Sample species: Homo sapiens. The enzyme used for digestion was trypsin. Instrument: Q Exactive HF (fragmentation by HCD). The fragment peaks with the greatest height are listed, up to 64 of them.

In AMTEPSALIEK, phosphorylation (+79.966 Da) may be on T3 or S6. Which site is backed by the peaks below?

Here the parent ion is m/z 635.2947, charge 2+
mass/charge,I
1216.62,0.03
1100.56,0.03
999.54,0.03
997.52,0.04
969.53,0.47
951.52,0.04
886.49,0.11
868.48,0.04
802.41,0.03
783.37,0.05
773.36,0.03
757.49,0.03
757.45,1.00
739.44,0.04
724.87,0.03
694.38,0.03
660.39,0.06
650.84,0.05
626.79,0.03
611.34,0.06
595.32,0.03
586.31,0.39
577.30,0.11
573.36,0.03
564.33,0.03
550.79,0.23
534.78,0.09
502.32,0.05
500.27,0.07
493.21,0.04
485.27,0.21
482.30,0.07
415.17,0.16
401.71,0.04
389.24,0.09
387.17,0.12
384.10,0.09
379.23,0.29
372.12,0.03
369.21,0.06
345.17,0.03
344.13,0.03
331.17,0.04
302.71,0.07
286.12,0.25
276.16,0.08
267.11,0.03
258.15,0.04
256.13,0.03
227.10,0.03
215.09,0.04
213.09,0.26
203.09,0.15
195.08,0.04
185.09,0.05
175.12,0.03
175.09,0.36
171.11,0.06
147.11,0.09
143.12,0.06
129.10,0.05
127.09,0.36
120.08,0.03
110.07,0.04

Site = T3; peptide = AMT[+79.9663]EPSALIEK. ion(s): y7++ at 379.23, y7 at 757.45 and y8 at 886.49 | fits: T3 | does not fit: S6.

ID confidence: confident
Interpreted peaks: y7 757.45 | y9-H3PO4 969.53 | precursor-H3PO4++ 586.31 | a2 175.09 | y7++ 379.23 | b3-H3PO4 286.12 | y10-H3PO4++ 550.79 | y9-H3PO4++ 485.27 | b4-H3PO4 415.17 | b2 203.09 | y8 886.49 | y1 147.11 | y3 389.24 | b3 384.10 | y2 276.16 | internal PSALI 482.30 | internal PSAL 369.21 | internal PSALIE 611.34 | y6 660.39 | b8-H3PO4 783.37 | y1-H2O 129.10 | internal PS 185.09 | y4 502.32 | y2-H2O 258.15 | y7-H2O 739.44 | y8-H2O 868.48 | internal PSA 256.13 | y5 573.36 | internal EP 227.10 | y10-H3PO4 1100.56